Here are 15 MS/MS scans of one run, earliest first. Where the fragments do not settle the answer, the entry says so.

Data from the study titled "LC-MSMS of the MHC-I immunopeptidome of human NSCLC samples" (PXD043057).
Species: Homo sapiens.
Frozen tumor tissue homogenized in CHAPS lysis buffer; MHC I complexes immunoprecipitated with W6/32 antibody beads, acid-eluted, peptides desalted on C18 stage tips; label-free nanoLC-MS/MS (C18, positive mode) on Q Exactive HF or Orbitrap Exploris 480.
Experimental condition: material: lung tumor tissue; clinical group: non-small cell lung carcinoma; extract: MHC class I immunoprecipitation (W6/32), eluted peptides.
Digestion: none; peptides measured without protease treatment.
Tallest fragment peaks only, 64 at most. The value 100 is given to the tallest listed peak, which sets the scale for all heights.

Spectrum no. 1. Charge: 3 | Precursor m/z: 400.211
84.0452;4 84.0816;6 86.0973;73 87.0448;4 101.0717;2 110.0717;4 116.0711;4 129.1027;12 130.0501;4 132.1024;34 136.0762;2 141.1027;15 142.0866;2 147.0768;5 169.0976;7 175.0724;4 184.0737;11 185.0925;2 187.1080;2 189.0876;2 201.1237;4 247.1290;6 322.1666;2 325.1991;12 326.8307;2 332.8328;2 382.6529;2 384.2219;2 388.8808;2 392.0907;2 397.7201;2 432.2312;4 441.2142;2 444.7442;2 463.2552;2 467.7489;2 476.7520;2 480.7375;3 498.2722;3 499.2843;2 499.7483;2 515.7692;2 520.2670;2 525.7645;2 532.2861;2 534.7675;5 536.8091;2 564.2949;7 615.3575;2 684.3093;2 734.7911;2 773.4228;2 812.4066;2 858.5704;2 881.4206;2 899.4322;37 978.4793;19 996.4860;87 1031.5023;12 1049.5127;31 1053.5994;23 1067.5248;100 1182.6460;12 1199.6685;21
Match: no peptide assigned
Measured neutral mass: 1197.611 Da

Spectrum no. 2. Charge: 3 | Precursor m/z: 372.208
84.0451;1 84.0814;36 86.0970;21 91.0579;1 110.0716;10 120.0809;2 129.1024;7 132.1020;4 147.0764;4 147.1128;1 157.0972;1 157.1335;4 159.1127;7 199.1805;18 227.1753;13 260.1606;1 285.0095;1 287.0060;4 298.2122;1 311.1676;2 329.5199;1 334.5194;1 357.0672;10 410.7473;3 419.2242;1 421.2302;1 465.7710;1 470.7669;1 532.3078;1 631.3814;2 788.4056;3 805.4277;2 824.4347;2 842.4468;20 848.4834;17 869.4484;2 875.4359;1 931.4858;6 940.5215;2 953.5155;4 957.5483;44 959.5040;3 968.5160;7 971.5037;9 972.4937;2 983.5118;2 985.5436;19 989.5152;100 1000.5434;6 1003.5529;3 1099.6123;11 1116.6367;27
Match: unidentified
Measured neutral mass: 1113.602 Da

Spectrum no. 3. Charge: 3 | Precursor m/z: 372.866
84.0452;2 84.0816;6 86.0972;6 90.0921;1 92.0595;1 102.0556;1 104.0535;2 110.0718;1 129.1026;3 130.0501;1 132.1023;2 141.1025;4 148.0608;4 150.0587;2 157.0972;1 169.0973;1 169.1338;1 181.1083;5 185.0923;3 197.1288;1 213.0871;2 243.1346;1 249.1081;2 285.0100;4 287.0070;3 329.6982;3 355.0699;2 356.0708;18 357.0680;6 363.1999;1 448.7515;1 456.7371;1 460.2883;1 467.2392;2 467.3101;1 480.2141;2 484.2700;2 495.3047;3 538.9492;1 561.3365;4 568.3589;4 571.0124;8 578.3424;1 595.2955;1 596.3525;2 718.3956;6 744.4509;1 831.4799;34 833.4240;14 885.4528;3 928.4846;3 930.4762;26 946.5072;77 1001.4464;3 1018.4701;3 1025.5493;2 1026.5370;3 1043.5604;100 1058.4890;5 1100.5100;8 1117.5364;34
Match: no peptide assigned
Measured neutral mass: 1115.576 Da

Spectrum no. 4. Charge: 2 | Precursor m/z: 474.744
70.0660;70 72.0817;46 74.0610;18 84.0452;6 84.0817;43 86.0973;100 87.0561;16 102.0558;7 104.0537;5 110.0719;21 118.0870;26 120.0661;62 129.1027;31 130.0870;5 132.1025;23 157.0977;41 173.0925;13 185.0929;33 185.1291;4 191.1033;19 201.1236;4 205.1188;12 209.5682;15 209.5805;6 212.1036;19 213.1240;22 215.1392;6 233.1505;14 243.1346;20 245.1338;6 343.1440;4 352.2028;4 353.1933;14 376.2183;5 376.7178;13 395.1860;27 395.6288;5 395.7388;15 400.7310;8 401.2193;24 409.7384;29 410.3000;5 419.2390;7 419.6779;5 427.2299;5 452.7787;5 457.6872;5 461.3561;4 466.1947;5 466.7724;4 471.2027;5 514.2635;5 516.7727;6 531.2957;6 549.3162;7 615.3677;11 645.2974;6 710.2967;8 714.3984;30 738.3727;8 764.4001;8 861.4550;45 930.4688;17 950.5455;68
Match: SPNSKMLAT, probability 0.90
Matched intensity: 43% | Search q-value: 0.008 | Protein's organism: Homo sapiens | Measured neutral mass: 947.473 Da
Interpreted peaks: 70.0660 is imm. P; 74.0610 is imm. T; 84.0817 is imm. K-17; 86.0973 is imm. L/I; 87.0561 is imm. N; 102.0558 is y1-18; 104.0537 is imm. M; 120.0661 is y1; 157.0977 is a2; 173.0925 is y2-18; 185.0929 is b2; 191.1033 is y2; 427.2299 is int. PNSK; 514.2635 is b5; 764.4001 is y7; 861.4550 is y8

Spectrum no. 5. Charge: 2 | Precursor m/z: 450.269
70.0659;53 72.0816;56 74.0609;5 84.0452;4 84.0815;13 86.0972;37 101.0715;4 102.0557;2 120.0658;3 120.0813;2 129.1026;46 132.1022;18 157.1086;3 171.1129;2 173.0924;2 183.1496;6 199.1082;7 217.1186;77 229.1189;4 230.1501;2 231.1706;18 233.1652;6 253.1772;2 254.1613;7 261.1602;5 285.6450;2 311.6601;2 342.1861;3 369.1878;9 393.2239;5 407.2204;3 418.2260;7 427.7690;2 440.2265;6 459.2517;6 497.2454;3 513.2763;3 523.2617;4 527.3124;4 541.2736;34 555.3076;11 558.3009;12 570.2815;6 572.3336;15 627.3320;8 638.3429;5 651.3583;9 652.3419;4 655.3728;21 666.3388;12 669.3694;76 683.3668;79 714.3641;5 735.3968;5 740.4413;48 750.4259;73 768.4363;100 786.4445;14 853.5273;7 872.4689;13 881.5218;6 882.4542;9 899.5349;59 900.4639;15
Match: RPDATKVL, probability 0.95
Matched intensity: 58% | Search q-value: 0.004 | Protein's organism: Homo sapiens | Measured neutral mass: 898.523 Da
Interpreted peaks: 70.0659 is imm. P; 72.0816 is imm. V; 74.0609 is imm. T; 84.0815 is imm. K-17; 86.0972 is imm. L/I; 132.1022 is y1; 173.0924 is int. AT; 230.1501 is int. TK; 231.1706 is y2; 254.1613 is b2; 369.1878 is b3; 440.2265 is b4; 513.2763 is a5; 523.2617 is b5-18; 541.2736 is b5; 651.3583 is b6-18; 652.3419 is b6-17; 669.3694 is b6; 740.4413 is a7; 750.4259 is b7-18; 768.4363 is b7; 899.5349 is p

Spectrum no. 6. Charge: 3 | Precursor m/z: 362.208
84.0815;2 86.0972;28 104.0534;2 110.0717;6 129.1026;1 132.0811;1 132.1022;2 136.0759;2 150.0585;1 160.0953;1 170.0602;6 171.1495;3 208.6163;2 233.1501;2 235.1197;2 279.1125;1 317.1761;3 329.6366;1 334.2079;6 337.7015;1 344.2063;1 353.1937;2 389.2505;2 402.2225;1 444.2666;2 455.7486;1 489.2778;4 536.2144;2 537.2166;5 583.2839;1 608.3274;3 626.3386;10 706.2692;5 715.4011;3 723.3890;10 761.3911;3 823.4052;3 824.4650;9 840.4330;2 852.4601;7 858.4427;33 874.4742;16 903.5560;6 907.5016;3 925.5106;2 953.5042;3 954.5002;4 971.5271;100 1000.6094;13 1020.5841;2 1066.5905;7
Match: IPAERETRL, probability 0.90; alternatively IPNKQDRTL, probability 0.05
The fragments do not clearly separate these candidates.
Matched intensity: 46% | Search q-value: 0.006 | Protein's organism: Homo sapiens | Measured neutral mass: 1083.602 Da
Interpreted peaks (first sequence): 86.0972 is imm. L/I; 132.1022 is y1; 337.7015 is y5(2+); 389.2505 is y3; 402.2225 is y6(2+); 583.2839 is int. PAERE; 874.4742 is y7; 954.5002 is y8-17; 971.5271 is y8

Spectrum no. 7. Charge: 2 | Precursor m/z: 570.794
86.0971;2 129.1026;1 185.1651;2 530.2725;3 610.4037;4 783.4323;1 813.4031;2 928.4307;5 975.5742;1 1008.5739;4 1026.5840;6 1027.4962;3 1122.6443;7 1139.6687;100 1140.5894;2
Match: IVDGHERAML, probability 0.90
Matched intensity: 11% | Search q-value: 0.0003 | Protein's organism: Homo sapiens | Measured neutral mass: 1139.573 Da
Interpreted peaks: 86.0971 is imm. L/I; 185.1651 is a2; 813.4031 is y7; 928.4307 is y8; 1027.4962 is y9; 1140.5894 is p

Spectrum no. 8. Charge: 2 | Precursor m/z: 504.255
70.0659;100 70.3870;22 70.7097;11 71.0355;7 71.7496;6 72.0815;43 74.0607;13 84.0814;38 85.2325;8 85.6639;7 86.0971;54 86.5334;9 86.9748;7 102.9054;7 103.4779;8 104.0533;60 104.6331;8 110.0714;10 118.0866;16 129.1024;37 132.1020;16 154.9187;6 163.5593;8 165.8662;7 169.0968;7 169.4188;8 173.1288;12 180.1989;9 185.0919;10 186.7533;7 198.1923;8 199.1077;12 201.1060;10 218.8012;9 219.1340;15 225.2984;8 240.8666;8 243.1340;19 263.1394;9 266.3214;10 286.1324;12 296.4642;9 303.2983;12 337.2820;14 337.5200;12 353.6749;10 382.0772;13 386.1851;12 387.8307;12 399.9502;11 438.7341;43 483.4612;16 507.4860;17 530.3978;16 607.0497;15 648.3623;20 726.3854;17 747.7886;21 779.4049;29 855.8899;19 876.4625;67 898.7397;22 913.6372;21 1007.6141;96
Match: MPMSRVSTV, probability 0.85
Matched intensity: 35% | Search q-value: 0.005 | Protein's organism: Homo sapiens | Measured neutral mass: 1006.495 Da
Interpreted peaks: 70.0659 is imm. P; 72.0815 is imm. V; 74.0607 is imm. T; 104.0533 is imm. M; 118.0866 is y1; 201.1060 is a2; 219.1340 is y2; 386.1851 is b7-18(2+); 438.7341 is y8(2+); 648.3623 is y6; 779.4049 is y7; 876.4625 is y8

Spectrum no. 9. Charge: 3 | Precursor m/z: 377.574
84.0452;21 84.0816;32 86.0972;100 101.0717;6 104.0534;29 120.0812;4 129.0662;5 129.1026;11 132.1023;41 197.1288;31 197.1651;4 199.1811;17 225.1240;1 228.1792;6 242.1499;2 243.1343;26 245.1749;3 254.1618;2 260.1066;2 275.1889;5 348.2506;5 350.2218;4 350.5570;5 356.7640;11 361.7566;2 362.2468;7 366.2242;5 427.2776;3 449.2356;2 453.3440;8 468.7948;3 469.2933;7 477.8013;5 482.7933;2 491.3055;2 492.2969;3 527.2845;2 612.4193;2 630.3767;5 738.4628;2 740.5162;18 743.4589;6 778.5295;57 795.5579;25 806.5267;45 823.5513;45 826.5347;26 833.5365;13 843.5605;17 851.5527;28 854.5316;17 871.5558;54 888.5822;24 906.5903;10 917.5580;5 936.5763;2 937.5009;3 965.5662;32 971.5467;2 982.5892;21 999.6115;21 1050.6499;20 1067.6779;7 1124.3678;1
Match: KIRKTIMQL, probability 0.90
Matched intensity: 45% | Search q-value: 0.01 | Protein's organism: Homo sapiens | Measured neutral mass: 1129.700 Da
Interpreted peaks: 84.0452 is imm. Q-17; 84.0816 is imm. K-17; 86.0972 is imm. L/I; 101.0717 is imm. Q; 104.0534 is imm. M; 132.1023 is y1; 242.1499 is y2-18; 243.1343 is y2-17; 361.7566 is b6-18(2+); 362.2468 is b6-17(2+); 427.2776 is b7-18(2+); 491.3055 is b8-18(2+); 740.5162 is b6; 843.5605 is a7; 854.5316 is b7-17; 871.5558 is b7; 982.5892 is b8-17; 999.6115 is b8

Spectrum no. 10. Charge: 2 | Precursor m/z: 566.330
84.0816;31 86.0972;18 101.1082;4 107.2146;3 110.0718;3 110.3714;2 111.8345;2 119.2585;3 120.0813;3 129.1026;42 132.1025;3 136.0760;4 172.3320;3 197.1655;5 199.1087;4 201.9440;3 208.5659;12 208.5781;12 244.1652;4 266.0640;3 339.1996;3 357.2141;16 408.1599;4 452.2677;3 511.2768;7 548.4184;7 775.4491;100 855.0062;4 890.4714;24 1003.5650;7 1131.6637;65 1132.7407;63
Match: KLDPYVQRL, probability 0.90
Matched intensity: 59% | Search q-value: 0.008 | Protein's organism: Homo sapiens | Measured neutral mass: 1130.645 Da
Interpreted peaks: 84.0816 is imm. K-17; 86.0972 is imm. L/I; 101.1082 is a1; 132.1025 is y1; 136.0760 is imm. Y; 339.1996 is b3-18; 357.2141 is b3; 775.4491 is y6; 890.4714 is y7; 1003.5650 is y8; 1131.6637 is p

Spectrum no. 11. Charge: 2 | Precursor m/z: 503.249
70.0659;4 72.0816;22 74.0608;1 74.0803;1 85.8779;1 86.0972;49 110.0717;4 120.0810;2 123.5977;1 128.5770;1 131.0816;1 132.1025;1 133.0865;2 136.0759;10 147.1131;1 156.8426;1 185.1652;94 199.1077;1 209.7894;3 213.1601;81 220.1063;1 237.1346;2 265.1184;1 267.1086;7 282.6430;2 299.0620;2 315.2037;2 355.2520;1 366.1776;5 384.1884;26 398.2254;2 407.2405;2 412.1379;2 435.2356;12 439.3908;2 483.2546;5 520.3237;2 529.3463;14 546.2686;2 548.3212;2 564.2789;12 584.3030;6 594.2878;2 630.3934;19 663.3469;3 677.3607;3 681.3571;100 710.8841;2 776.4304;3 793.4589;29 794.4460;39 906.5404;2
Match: unidentified
Measured neutral mass: 1004.483 Da

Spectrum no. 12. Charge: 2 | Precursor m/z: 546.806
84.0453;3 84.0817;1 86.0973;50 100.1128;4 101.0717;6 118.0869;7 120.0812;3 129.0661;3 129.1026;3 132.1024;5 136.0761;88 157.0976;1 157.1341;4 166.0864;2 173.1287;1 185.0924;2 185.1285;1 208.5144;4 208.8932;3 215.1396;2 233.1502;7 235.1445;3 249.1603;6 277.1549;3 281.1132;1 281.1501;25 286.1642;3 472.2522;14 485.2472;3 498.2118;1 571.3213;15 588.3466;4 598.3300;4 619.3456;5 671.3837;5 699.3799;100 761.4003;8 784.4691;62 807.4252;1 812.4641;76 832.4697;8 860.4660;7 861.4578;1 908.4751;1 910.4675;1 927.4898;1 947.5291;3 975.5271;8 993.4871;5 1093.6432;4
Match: no peptide assigned
Measured neutral mass: 1091.597 Da

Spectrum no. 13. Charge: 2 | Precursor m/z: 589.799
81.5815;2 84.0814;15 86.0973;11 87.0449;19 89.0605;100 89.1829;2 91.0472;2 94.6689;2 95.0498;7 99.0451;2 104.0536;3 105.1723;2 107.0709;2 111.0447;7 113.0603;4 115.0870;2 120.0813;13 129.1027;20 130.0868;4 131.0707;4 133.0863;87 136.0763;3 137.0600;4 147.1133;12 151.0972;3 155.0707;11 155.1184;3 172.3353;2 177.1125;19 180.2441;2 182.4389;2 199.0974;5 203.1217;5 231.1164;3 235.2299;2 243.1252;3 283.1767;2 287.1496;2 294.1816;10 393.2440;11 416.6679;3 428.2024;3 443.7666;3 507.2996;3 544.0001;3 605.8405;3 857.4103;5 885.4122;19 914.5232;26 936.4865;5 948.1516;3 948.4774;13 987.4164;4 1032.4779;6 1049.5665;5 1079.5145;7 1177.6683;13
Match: VMYRMGFFK, probability 0.75
Measured neutral mass: 1177.583 Da
Interpreted peaks: 84.0814 is imm. K-17; 104.0536 is imm. M; 120.0813 is imm. F; 129.1027 is y1-18; 130.0868 is y1-17; 136.0763 is imm. Y; 147.1133 is y1; 203.1217 is a2; 231.1164 is b2; 294.1816 is y2; 885.4122 is b7; 948.4774 is y7; 1032.4779 is b8; 1079.5145 is y8

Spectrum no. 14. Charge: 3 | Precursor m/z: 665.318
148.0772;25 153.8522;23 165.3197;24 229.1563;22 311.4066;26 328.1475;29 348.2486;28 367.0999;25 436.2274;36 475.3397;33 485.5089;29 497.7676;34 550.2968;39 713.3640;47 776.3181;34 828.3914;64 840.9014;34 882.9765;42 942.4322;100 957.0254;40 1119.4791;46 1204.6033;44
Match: no peptide assigned
Measured neutral mass: 1992.932 Da

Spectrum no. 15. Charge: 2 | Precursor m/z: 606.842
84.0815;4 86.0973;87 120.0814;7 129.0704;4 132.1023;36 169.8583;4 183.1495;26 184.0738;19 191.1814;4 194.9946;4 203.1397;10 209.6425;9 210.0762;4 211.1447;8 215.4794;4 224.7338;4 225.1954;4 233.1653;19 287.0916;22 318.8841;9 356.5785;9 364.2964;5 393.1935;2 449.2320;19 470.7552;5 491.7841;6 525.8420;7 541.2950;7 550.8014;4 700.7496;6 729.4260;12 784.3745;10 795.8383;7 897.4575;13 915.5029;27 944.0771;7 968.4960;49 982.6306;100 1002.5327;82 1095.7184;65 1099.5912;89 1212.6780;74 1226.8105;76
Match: LPSWGRAELAL, probability 0.98
Matched intensity: 50% | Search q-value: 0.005 | Protein's organism: Homo sapiens | Measured neutral mass: 1211.669 Da
Interpreted peaks: 86.0973 is imm. L/I; 132.1023 is y1; 183.1495 is a2; 203.1397 is y2; 211.1447 is b2; 449.2320 is b8(2+); 541.2950 is b10(2+); 729.4260 is y7; 897.4575 is b8; 915.5029 is y8; 1002.5327 is y9; 1099.5912 is y10; 1212.6780 is p